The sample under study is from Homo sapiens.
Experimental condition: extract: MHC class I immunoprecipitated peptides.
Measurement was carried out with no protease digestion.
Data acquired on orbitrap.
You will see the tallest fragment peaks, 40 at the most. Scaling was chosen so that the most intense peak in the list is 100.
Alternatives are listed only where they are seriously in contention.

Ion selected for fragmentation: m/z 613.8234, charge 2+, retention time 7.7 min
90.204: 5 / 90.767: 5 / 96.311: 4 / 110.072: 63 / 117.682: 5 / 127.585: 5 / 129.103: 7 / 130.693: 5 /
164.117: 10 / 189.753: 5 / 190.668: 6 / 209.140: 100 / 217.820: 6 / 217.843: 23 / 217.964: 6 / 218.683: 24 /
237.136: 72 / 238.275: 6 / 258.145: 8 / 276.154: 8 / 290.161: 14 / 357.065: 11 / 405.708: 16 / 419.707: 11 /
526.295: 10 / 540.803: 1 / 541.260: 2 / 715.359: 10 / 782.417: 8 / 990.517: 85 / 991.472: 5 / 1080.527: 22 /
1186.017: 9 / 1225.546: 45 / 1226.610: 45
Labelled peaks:
immonium H: 110.07
y1-H2O: 129.10
a2: 209.14
b2: 237.14
y2-H2O: 258.15
y2: 276.15
b3-H2O: 290.16
b7^2+: 419.71
y4: 526.30
y6: 782.42
y8: 990.52
b9: 1080.53
Likeliest peptide: HVAHQQHIEK
Reliability: confident
Other candidates: none close
Modifications: none | Molecular formula: C53H83N19O15 | Calculated monoisotopic mass: 1225.6316 Da | Error: +0.5 ppm | Bond coverage: 6 of 9 | Source protein: Gap junction beta-1 protein (GJB1, P08034) | Observed mass: 1225.632 Da